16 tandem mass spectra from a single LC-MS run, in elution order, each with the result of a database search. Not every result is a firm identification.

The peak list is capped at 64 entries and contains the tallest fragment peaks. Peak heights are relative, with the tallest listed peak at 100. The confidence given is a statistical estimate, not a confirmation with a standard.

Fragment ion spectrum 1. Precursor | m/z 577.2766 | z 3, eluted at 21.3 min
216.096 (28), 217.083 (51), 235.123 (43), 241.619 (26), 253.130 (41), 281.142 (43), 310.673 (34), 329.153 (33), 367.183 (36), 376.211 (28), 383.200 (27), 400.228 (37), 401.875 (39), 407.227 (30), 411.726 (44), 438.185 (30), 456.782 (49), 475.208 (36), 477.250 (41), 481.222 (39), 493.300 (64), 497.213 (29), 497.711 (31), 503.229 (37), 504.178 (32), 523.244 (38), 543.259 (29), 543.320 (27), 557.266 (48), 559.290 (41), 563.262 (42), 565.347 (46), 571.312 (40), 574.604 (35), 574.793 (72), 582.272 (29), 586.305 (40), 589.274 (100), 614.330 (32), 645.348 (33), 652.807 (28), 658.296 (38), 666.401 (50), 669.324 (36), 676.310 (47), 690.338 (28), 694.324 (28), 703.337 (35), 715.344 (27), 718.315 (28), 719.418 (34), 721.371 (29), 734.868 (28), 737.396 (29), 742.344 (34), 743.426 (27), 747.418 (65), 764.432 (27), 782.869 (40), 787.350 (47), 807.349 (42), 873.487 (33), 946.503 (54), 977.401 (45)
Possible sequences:
#1 RGDPYSEGDSTALKPH, firm
PTMs: none
Monoisotopic mass: 1728.8067 Da
Matched peaks:
- y2+, 253.130
- b3+, 329.153
- y5+, 565.347
- b5+, 589.274
- y12++, 652.807
- b6-H2O+, 658.296
- y6+, 666.401
- b6+, 676.310
- y15++, 787.350
- b9+, 977.401

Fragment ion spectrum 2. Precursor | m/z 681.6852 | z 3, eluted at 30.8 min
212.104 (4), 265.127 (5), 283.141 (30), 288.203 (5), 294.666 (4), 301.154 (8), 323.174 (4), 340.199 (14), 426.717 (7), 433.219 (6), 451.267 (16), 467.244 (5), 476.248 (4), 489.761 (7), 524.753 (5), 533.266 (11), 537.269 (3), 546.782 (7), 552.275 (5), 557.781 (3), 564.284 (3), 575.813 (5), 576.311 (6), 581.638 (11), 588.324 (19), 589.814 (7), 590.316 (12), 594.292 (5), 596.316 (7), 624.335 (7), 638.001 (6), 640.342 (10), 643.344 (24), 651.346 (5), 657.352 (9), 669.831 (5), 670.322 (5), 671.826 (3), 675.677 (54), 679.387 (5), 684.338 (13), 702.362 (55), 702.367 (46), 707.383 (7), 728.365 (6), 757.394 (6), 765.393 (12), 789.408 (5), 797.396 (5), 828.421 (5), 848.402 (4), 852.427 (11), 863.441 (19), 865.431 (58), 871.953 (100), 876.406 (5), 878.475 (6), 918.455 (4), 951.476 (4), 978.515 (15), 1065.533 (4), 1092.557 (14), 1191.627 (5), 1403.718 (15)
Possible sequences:
#1 N[Deamidated]GKPNKPDVNLYNHYLR, firm
PTMs: deamidation on N1
Monoisotopic mass: 2042.0334 Da
Matched peaks:
- int PN, 212.104
- b3-H2O+, 283.141
- y2+, 288.203
- y4++, 294.666
- b3+, 301.154
- int KPN, 340.199
- b8++, 426.717
- y6++, 433.219
- y3+, 451.267
- b9-H2O++, 467.244
- b9++, 476.248
- y7++, 489.761
- b10-NH3++, 524.753
- b10++, 533.266
- y8++, 546.782
- int PNKPD, 552.275
- y14+++, 581.638
- y4+, 588.324
- b11++, 589.814
- y9++, 596.316
- y15+++, 624.335
- b6+, 640.342
- y16+++, 643.344
- int PNKPDV, 651.346
- p-H2O+++, 675.677
- y11++, 702.362
- y5+, 702.367
- b13++, 728.365
- y12-H2O++, 757.394
- y6-NH3+, 848.402
- b8+, 852.427
- y14-NH3++, 863.441
- y6+, 865.431
- y14++, 871.953
- y7+, 978.515
- b10+, 1065.533
- y8+, 1092.557
- y9+, 1191.627
- y11+, 1403.718

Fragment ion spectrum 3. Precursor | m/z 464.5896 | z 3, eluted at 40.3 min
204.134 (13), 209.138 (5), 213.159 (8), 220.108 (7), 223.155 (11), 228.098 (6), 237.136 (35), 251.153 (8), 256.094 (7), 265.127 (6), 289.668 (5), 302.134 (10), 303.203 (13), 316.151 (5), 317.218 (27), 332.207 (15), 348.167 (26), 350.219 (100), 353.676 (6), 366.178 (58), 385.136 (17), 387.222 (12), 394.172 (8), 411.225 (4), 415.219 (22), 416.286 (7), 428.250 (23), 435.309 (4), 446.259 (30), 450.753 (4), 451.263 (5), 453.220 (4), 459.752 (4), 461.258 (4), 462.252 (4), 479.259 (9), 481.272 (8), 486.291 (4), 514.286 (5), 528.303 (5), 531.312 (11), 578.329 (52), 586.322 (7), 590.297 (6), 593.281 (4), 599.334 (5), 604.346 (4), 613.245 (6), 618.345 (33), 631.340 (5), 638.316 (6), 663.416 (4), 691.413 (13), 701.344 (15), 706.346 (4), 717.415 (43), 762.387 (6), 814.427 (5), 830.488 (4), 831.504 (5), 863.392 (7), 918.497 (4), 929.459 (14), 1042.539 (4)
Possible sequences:
#1 IVHIDIDS[Dehydrated]AEIGK, fair
#2 IVHIDIDSAE[Dehydrated]IGK, speculative
#3 IVHIDID[Dehydrated]SAEIGK, speculative
Matched peaks, taking the likeliest candidate:
- y2+, 204.134
- int VH-CO, 209.138
- b2+, 213.159
- int VH, 237.136
- int DS[Dehydrated]A, 256.094
- b5++, 289.668
- y3+, 317.218
- b3-H2O+, 332.207
- b3+, 350.219
- int HID, 366.178
- int DS[Dehydrated]AE, 385.136
- y4-H2O+, 428.250
- y4+, 446.259
- int HIDI, 479.259
- b5+, 578.329
- y6+, 586.322
- y11++, 590.297
- a6+, 663.416
- b6+, 691.413
- y7+, 701.344
- y8+, 814.427
- y9+, 929.459
- y10+, 1042.539

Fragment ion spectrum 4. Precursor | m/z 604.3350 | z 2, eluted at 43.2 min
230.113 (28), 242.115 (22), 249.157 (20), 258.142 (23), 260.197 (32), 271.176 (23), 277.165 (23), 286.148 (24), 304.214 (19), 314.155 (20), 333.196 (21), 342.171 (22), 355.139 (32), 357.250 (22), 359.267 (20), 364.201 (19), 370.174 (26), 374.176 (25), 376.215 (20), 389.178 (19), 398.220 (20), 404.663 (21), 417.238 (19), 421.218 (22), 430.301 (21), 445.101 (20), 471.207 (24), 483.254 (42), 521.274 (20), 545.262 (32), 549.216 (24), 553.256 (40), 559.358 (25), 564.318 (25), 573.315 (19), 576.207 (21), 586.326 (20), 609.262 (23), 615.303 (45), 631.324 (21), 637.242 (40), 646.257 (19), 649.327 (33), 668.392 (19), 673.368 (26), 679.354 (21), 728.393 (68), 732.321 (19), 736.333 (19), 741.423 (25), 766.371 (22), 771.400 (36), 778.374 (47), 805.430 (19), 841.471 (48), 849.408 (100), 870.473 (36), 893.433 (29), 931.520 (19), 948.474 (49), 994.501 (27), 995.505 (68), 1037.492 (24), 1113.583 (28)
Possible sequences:
#1 [Delta:H(2)C(2)]-HLSGLDEAVIK, tentative
Matched peaks:
- int LSG, 258.142
- y2+, 260.197
- b2+, 277.165
- y3+, 359.267
- b3+, 364.201
- b4+, 421.218
- y4+, 430.301
- b6-H2O+, 631.324
- b6+, 649.327
- b7+, 778.374
- b8+, 849.408
- y9+, 931.520
- b9+, 948.474

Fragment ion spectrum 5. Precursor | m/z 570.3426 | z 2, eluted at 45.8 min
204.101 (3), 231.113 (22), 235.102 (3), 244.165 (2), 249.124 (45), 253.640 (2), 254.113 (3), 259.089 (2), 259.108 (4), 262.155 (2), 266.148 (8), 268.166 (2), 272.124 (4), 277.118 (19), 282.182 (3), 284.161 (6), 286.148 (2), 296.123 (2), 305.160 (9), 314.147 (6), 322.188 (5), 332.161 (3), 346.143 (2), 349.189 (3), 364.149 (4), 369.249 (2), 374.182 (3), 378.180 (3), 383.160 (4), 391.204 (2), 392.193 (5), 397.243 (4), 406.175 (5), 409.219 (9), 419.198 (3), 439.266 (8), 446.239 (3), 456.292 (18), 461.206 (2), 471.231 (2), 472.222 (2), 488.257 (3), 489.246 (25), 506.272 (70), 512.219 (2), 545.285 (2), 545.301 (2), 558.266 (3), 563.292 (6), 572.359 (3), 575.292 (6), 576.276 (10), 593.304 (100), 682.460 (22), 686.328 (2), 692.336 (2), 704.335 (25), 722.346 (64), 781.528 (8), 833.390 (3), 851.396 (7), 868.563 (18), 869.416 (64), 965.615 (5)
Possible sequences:
#1 SSPSVLIPALR, fair
Matched peaks:
- b3-H2O+, 254.113
- b3+, 272.124
- y4-NH3+, 439.266
- y4+, 456.292
- y6+, 682.460
- y7+, 781.528
- y8+, 868.563
- y9+, 965.615

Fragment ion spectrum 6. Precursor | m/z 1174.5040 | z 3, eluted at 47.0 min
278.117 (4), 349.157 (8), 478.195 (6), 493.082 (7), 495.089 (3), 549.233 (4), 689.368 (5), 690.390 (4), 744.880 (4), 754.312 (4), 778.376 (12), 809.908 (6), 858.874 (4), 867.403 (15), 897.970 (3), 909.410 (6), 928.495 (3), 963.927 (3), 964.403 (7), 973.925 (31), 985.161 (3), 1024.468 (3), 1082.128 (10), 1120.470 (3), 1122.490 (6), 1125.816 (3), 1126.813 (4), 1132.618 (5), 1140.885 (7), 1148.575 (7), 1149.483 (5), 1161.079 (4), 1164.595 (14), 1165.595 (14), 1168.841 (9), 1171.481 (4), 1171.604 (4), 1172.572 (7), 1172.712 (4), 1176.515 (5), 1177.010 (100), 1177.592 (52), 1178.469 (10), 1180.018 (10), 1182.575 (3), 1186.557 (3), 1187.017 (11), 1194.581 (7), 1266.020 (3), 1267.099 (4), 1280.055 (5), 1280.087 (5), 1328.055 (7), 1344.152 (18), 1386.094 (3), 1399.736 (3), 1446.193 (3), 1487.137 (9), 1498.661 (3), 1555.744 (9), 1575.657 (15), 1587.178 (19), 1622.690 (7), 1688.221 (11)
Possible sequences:
#1 HMEEVQLPDEEHLETEPEAEGQGQTEAEAMQ, good
PTMs: none
Monoisotopic mass: 3520.4882 Da
Matched peaks:
- y2+, 278.117
- y3+, 349.157
- y4+, 478.195
- y5+, 549.233
- b6+, 754.312
- b14++, 858.874
- b7+, 867.403
- b15++, 909.410
- y9+, 964.403
- b16++, 973.925
- b19++, 1122.490
- y11+, 1149.483
- b20++, 1187.017
- y24++, 1328.055
- b26++, 1487.137
- y15+, 1575.657
- b28++, 1587.178
- b29++, 1622.690
- b30++, 1688.221

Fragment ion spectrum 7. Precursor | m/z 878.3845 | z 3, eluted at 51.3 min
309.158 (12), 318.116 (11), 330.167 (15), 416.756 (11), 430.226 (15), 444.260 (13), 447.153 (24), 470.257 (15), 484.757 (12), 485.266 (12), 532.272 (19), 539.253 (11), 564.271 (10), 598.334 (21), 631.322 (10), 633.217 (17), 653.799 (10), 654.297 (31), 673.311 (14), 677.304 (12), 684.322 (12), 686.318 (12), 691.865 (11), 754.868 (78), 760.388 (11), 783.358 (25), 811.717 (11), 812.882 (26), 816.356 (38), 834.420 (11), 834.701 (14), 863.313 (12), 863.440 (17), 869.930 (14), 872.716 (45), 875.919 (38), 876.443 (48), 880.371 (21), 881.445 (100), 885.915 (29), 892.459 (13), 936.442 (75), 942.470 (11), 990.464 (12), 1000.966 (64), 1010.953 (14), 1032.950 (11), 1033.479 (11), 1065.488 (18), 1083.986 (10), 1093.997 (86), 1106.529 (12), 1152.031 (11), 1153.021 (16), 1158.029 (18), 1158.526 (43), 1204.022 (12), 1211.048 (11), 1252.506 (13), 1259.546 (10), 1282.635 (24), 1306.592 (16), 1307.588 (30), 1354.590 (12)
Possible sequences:
#1 ADMEGEETFDPAHLGSADEVVEER, good
PTMs: none
Monoisotopic mass: 2632.1235 Da
Matched peaks:
- b3+, 318.116
- b4+, 447.153
- y4+, 532.272
- b6+, 633.217
- y14++, 754.868
- y6+, 760.388
- y22+++, 816.356
- b8+, 863.313
- p-NH3+++, 872.716
- y16++, 885.915
- y17++, 936.442
- y18++, 1000.966
- y9+, 1033.479
- y19++, 1065.488
- y20++, 1093.997
- y21++, 1158.526

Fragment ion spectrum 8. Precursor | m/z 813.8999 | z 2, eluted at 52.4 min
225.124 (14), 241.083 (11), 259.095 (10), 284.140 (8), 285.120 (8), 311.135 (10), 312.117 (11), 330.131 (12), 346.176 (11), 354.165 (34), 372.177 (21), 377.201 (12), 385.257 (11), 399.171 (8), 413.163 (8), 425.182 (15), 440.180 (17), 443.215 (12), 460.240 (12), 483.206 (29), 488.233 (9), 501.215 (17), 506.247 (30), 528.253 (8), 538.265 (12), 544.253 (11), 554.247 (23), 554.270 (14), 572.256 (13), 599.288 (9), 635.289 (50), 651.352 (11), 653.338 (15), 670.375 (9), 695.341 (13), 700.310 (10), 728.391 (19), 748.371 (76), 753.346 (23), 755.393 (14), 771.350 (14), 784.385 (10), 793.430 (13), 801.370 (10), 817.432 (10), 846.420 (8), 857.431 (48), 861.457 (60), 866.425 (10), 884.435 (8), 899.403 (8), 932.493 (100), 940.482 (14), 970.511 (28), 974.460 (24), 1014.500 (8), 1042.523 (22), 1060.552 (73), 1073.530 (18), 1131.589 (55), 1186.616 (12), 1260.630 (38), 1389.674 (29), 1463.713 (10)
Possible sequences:
#1 [Delta:H(2)C(2)]-HNYLVMDVEDIPR, speculative
Matched peaks:
- y3+, 385.257
- b4+, 554.270
- b5+, 653.338
- y6+, 728.391
- b6+, 784.385
- b7+, 899.403
- y8+, 974.460
- y9+, 1073.530
- y10+, 1186.616
- y12+, 1463.713

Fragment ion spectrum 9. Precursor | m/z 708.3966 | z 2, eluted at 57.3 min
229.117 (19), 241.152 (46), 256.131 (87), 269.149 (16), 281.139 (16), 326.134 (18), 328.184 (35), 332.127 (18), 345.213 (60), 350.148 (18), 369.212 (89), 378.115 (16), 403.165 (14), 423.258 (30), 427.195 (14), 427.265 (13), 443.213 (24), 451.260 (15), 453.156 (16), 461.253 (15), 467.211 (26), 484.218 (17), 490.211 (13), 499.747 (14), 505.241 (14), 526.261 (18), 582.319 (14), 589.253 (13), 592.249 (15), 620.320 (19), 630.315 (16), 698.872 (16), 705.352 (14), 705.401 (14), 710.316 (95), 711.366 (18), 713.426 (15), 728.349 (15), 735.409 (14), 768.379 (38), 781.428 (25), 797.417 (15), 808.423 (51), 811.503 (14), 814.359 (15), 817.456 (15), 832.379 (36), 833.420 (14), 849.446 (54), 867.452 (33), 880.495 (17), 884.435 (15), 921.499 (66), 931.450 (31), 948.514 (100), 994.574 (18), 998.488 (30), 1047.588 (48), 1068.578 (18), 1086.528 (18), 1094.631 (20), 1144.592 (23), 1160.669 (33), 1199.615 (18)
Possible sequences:
#1 [Acetyl]-VNLVVNYNLPTK, fair
Matched peaks:
- b2+, 256.131
- y3-NH3+, 328.184
- y3+, 345.213
- b3+, 369.212
- b4-NH3+, 451.260
- int NYNL, 505.241
- y6+, 735.409
- y7+, 849.446
- y8+, 948.514
- y9+, 1047.588
- y10+, 1160.669

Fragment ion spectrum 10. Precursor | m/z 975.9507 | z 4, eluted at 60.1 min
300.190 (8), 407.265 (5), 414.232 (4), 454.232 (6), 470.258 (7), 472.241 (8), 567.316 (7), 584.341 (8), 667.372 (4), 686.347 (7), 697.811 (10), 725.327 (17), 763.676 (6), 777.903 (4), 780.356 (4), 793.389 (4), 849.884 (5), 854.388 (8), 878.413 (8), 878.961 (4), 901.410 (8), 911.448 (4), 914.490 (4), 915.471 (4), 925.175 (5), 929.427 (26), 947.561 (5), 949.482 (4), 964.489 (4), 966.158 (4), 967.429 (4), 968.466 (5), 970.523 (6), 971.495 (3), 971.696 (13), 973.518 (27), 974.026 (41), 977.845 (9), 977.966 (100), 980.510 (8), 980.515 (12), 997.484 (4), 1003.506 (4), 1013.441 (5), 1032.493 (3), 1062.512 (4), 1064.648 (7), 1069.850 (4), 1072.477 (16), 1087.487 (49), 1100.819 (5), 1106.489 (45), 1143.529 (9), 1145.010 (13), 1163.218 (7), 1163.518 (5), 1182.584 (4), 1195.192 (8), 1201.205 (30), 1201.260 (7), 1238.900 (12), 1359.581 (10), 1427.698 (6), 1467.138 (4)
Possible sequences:
#1 SVINGITN[Deamidated]GINVDEWNPSTDEHIPFHYSADDVSEK, fair
#2 SVIN[Deamidated]GITNGINVDEWNPSTDEHIPFHYSADDVSEK, speculative
Matched peaks, taking the likeliest candidate:
- b3+, 300.190
- b4+, 414.232
- b5-NH3+, 454.232
- b6-NH3+, 567.316
- b6+, 584.341
- b7-H2O+, 667.372
- y12++, 697.811
- y19+++, 725.327
- y33++++, 929.427
- b10+, 970.523
- p-NH3++++, 971.696
- y9+, 1013.441
- y19++, 1087.487
- y29+++, 1106.489
- y32+++, 1201.205
- y33+++, 1238.900
- y23++, 1359.581
- b14+, 1427.698

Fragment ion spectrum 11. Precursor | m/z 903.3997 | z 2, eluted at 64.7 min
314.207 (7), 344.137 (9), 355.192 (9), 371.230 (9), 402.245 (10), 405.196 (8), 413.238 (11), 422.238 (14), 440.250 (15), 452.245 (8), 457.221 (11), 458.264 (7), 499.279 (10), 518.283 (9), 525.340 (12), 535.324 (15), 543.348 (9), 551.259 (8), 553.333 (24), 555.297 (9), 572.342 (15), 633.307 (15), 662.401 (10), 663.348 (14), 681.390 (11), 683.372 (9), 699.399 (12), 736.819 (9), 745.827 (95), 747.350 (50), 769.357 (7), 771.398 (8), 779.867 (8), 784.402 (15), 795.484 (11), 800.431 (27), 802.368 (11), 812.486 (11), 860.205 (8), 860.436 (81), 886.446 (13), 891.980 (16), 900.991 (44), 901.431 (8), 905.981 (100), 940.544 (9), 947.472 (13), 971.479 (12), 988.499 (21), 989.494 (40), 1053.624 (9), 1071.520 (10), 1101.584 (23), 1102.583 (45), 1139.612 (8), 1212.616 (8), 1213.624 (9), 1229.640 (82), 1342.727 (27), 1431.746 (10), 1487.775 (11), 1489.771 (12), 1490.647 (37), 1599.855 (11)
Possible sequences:
#1 DSLPDDESYDLVIGMH, fair
Matched peaks:
- y3+, 344.137
- y4+, 457.221
- y13-H2O++, 736.819
- y13++, 745.827
- y7+, 784.402
- y14++, 802.368
- y8+, 947.472
- y13+, 1490.647

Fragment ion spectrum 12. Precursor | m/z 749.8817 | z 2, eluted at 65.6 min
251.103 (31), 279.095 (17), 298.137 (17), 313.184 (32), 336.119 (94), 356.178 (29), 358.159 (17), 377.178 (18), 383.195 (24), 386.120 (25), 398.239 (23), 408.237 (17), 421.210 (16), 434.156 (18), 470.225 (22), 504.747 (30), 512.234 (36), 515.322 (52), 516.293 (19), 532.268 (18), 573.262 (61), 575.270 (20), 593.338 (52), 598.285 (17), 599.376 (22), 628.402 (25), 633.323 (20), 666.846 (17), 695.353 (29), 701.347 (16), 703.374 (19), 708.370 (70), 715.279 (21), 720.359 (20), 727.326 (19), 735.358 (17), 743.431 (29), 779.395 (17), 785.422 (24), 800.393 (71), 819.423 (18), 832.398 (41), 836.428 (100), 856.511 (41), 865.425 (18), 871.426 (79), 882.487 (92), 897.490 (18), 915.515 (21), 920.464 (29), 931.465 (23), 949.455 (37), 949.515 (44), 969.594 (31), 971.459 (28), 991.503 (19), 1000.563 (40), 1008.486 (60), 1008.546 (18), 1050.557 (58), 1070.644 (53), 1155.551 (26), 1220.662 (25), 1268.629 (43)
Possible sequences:
#1 DYGLTLQN[Deamidated]FASIR, firm
PTMs: deamidation on N8
Monoisotopic mass: 1497.7464 Da
Matched peaks:
- a2+, 251.103
- b2+, 279.095
- b3+, 336.119
- y5+, 593.338
- y6+, 708.370
- y7+, 836.428
- y8+, 949.515
- y9+, 1050.557
- y11+, 1220.662

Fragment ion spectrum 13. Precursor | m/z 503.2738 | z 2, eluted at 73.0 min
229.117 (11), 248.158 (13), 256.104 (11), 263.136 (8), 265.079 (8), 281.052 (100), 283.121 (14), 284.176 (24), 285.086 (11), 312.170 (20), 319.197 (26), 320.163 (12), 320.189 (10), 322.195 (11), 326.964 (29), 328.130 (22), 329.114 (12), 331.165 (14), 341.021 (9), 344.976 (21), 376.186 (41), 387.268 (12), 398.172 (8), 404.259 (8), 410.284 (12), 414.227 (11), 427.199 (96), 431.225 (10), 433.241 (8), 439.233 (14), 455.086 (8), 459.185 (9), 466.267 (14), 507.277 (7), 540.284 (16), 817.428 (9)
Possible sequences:
#1 [Delta:H(2)C(2)]-VWDLFATK, good
PTMs: an acetaldehyde adduct on the N-terminus
Monoisotopic mass: 1004.5331 Da
Matched peaks:
- y2+, 248.158
- a2+, 284.176
- b2+, 312.170
- y3+, 319.197
- int FAT, 320.163
- int DLF, 376.186
- b3+, 427.199
- y4+, 466.267
- b4+, 540.284

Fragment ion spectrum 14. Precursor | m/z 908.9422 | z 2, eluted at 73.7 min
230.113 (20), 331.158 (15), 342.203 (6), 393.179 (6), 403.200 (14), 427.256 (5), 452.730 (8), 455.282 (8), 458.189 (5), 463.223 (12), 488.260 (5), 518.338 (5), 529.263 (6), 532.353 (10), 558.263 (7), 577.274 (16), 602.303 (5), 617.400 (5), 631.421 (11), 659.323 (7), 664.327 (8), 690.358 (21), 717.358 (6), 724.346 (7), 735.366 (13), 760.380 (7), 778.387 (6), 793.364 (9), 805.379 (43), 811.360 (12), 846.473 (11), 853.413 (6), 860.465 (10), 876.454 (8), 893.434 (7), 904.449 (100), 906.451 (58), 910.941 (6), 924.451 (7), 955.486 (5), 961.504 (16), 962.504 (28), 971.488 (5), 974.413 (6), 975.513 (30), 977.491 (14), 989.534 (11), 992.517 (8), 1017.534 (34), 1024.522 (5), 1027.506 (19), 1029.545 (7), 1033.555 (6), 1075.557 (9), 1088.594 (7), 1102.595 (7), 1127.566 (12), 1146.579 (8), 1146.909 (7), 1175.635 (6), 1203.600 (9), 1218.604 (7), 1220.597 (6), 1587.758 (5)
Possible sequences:
#1 AYQTFEAISASFGLTPN, fair
Matched peaks:
- y2+, 230.113
- y3+, 331.158
- y7-H2O+, 717.358
- y7+, 735.366
- b7+, 811.360
- y9+, 893.434
- b8+, 924.451
- b15+, 1587.758

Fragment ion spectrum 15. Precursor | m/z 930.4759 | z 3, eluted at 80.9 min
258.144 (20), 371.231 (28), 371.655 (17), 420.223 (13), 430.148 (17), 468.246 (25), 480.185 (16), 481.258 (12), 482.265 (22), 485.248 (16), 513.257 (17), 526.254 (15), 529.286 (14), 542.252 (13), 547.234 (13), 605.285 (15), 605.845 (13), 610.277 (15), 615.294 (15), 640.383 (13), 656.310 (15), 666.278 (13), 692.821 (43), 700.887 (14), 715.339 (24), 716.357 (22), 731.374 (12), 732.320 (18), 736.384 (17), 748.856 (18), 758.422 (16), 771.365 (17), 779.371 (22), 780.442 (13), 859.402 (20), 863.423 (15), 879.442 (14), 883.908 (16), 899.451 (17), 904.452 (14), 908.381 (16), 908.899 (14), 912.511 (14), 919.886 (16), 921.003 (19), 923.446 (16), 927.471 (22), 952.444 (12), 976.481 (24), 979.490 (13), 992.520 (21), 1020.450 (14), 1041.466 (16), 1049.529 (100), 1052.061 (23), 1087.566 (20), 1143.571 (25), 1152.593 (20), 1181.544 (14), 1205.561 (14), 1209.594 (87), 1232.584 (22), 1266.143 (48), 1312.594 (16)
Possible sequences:
#1 SGLLDEAEEFILNM[Oxidation]PIKPDDVIWK selected as M+1, fair
Matched peaks:
- b3+, 258.144
- b4+, 371.231
- b5-H2O+, 468.246
- y10++, 605.845
- b6+, 615.294
- y12++, 736.384
- y17++, 1052.061
- y18++, 1087.566
- y19-NH3++, 1143.571
- y20++, 1209.594
- y21++, 1266.143

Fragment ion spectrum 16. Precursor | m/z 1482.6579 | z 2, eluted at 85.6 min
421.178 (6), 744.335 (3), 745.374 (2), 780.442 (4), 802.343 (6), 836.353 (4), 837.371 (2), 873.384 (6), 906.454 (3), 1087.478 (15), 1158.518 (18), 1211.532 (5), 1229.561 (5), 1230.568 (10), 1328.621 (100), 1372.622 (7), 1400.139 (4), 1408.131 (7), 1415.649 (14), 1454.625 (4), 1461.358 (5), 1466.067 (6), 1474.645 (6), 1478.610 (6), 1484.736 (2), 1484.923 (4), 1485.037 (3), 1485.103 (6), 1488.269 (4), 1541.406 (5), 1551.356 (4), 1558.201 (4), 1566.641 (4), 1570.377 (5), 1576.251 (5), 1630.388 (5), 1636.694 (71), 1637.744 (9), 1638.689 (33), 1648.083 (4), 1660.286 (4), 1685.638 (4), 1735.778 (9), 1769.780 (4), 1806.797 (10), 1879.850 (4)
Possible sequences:
#1 EVEDSELADVAAVSAGNNDEIGNMIAEAM, good
PTMs: none
Monoisotopic mass: 2963.3012 Da
Matched peaks:
- y4+, 421.178
- b7+, 802.343
- y8+, 836.353
- b8+, 873.384
- b10+, 1087.478
- b11+, 1158.518
- b12-H2O+, 1211.532
- b12+, 1229.561
- b13+, 1328.621
- b14+, 1415.649
- y14+, 1478.610
- y16+, 1636.694
- y17+, 1735.778
- y18+, 1806.797

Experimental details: Organism(s): Arabidopsis thaliana. The study asks how the kinetochore protein KNL2 is degraded in Arabidopsis and tests the role of the APC/C ubiquitin ligase. Tagged KNL2 was affinity-purified from Arabidopsis suspension cells, and the co-purified proteins were identified by gel-based LC-MS/MS to find interaction partners, including ubiquitin-pathway proteins. Recorded for this sample: extract: IgG bead affinity purification, in-gel tryptic digest. Cleavage enzyme: trypsin. MS/MS acquired on maXis.